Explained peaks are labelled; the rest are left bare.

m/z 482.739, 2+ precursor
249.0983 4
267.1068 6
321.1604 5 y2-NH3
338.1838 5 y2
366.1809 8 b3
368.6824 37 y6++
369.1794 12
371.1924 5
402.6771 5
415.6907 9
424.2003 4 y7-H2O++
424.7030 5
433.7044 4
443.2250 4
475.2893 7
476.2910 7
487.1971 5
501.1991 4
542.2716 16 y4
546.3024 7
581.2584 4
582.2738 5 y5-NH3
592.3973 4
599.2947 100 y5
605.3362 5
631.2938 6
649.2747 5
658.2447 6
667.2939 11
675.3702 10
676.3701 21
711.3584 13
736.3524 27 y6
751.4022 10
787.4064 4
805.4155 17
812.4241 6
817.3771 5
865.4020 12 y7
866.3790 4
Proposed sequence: VEHGGFYR - 99%
PTMs: none | Monoisotopic mass: 963.4563 Da | Explained intensity: 51% | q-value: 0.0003 | Taxon: Homo sapiens | Neutral mass: 963.463 Da | Specificity: one end was not made by the enzyme | Stretches of unproven order: G5-F6, Y7-R8

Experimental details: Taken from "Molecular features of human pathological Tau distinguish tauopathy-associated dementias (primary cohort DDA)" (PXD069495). Species of origin: Homo sapiens. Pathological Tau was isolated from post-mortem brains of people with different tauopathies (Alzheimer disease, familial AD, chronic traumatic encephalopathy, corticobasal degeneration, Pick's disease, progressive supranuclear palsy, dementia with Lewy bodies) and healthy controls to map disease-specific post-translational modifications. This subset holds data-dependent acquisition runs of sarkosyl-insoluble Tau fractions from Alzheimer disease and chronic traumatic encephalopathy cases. The sample: material: cerebral cortex; clinical group: chronic traumatic encephalopathy; extract: sarkosyl-insoluble fraction. The protease used was trypsin. MS instrument: timsTOF Pro.